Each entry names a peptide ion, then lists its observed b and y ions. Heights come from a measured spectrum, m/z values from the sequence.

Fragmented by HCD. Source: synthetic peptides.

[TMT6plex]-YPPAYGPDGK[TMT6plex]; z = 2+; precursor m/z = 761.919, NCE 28
{376.28, 0.03} [y1], {393.23, 0.49} [b1], {433.23, 0.01} [y6^2], {433.30, 0.23} [y2], {490.29, 0.04} [b2], {517.28, 0.05} [y8^2], {565.81, 1.00} [y9^2], {645.38, 0.05} [y4], {658.38, 0.03} [b4], {702.40, 0.09} [y5]
{821.44, 0.03} [b5], {865.46, 0.05} [y6], {878.46, 0.01} [b6], {936.50, 0.03} [y7], {1033.55, 0.06} [y8], {1090.54, 0.06} [b8], {1130.60, 0.26} [y9]

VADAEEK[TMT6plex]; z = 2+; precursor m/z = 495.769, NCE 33
{171.11, 0.46} [b2], {286.14, 0.50} [b3], {353.20, 0.03} [y4^2], {357.18, 0.07} [b4], {376.28, 0.69} [y1], {486.22, 0.03} [b5], {505.32, 1.00} [y2], {634.36, 0.81} [y3], {705.40, 0.40} [y4], {820.42, 0.63} [y5]
{891.46, 0.15} [y6]

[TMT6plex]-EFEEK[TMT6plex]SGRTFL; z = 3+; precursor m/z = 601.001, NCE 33
{132.10, 0.28} [y1], {279.17, 0.42} [y2], {359.21, 0.57} [b1], {380.22, 0.09} [y3], {506.28, 0.18} [b2], {519.32, 0.94} [y7^2], {561.32, 0.93} [b5^2], {583.84, 1.00} [y8^2], {604.83, 0.43} [b6^2], {633.34, 0.43} [b7^2]
{635.32, 0.58} [b3], {648.36, 0.22} [y9^2], {680.37, 0.13} [y6], {721.90, 0.76} [y10^2], {764.37, 0.25} [b4]

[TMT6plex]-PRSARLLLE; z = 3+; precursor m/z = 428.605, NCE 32
{148.06, 1.00} [y1], {242.17, 0.38} [b2^2], {261.14, 0.38} [y2], {285.68, 0.10} [b3^2], {399.25, 0.17} [b5^2], {455.79, 0.14} [b6^2], {512.33, 0.38} [b7^2], {568.88, 0.14} [b8^2], {643.41, 0.07} [y5], {714.45, 0.17} [y6]
{801.48, 0.41} [y7]

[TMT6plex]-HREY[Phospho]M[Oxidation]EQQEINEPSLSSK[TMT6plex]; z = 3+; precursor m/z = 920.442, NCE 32
{326.69, 0.02} [b3^2], {367.23, 0.02} [b1], {376.28, 0.07} [y1], {424.26, 0.19} [y6^2], {463.31, 0.12} [y2], {488.78, 0.02} [y7^2], {523.33, 0.02} [b2], {550.34, 0.26} [y3], {586.24, 0.03} [b6^2], {650.27, 0.07} [b7^2]
{663.42, 0.10} [y4], {714.30, 0.18} [b8^2], {750.46, 0.13} [y5], {778.82, 0.50} [b9^2], {835.37, 0.29} [b10^2], {847.51, 1.00} [y6], {892.39, 0.25} [b11^2], {956.91, 0.49} [b12^2], {976.55, 0.11} [y7], {1005.43, 0.02} [b13^2]
{1042.44, 0.02} [b5], {1090.59, 0.26} [y8], {1105.49, 0.02} [b15^2], {1171.48, 0.02} [b6], {1203.68, 0.07} [y9], {1299.54, 0.02} [b7], {1332.72, 0.04} [y10], {1556.64, 0.02} [b9]

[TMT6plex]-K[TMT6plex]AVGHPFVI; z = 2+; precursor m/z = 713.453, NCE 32
{231.17, 0.08} [y2], {378.24, 0.02} [y3], {407.78, 0.05} [b4^2], {475.29, 0.30} [y4], {476.31, 1.00} [b5^2], {524.84, 0.25} [b6^2], {587.43, 0.06} [b1], {598.37, 0.97} [b7^2], {612.35, 0.01} [y5], {647.91, 0.71} [b8^2]
{658.47, 0.05} [b2], {669.37, 0.03} [y6], {757.53, 0.08} [b3], {814.56, 0.13} [b4], {951.61, 0.44} [b5]

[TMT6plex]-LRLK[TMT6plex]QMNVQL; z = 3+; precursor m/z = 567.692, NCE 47
{132.10, 0.34} [y1], {250.18, 0.13} [b2^2], {260.16, 0.03} [y2], {343.25, 0.20} [b1], {485.35, 0.28} [b4^2], {499.36, 0.18} [b2], {549.38, 0.27} [b5^2], {612.44, 0.12} [b3], {614.90, 0.22} [b6^2], {671.92, 1.00} [b7^2]
{721.46, 0.06} [b8^2]

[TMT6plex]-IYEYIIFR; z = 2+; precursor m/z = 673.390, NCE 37
{175.12, 0.58} [y1], {322.19, 0.10} [y2], {343.25, 0.29} [b1], {435.27, 0.06} [y3], {506.32, 0.14} [b2], {548.36, 0.06} [y4], {635.36, 0.56} [b3], {711.42, 0.32} [y5], {798.42, 1.00} [b4], {840.46, 0.15} [y6]
{911.51, 0.84} [b5], {1003.52, 0.68} [y7], {1024.59, 0.31} [b6]

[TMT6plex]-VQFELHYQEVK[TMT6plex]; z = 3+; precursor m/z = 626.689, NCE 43
{329.24, 0.25} [b1], {376.28, 0.44} [y1], {457.30, 0.43} [b2], {475.34, 0.29} [y2], {492.28, 0.09} [b6^2], {516.79, 0.02} [y6^2], {573.81, 0.02} [b7^2], {604.37, 0.48} [b3], {637.84, 0.02} [b8^2], {702.36, 0.01} [b9^2]
{732.45, 0.20} [y4], {733.41, 1.00} [b4], {846.49, 0.44} [b5], {895.51, 0.15} [y5], {983.55, 0.02} [b6], {1032.57, 0.01} [y6]